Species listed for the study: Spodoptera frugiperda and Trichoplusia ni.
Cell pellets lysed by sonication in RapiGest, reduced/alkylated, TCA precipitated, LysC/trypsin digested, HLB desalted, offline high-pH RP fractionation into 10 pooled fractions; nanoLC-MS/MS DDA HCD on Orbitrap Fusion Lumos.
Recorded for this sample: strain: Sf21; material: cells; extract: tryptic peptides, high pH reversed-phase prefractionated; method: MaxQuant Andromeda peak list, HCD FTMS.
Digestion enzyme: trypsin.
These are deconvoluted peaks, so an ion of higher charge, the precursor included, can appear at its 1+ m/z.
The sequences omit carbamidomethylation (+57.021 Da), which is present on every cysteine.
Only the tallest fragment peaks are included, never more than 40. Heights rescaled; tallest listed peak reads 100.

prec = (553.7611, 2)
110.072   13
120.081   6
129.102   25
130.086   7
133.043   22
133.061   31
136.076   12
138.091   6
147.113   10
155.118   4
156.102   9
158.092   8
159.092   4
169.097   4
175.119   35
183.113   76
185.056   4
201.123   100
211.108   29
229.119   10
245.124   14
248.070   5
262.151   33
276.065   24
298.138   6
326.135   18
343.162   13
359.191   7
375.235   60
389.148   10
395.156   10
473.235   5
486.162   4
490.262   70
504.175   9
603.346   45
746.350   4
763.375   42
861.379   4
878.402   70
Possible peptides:
- EVDCLDISR | 99%
Mods: only the fixed ones | Monoisotopic mass: 1105.5074 Da | Precursor mass error: +0.2 ppm | Intensity explained: 72%
Annotation: 133.04 -> imm. C(cam), 158.09 -> y1-17, 175.12 -> y1, 201.12 -> a2, 211.11 -> b2-18, 229.12 -> b2, 245.12 -> y2-17, 248.07 -> int. DC-28, 262.15 -> y2, 276.07 -> int. DC, 326.14 -> b3-18, 375.24 -> y3, 389.15 -> int. DCL, 473.24 -> y4-17, 486.16 -> b4-18, 490.26 -> y4, 504.18 -> b4, 603.35 -> y5, 746.35 -> y6-17, 763.38 -> y6, 861.38 -> y7-17, 878.40 -> y7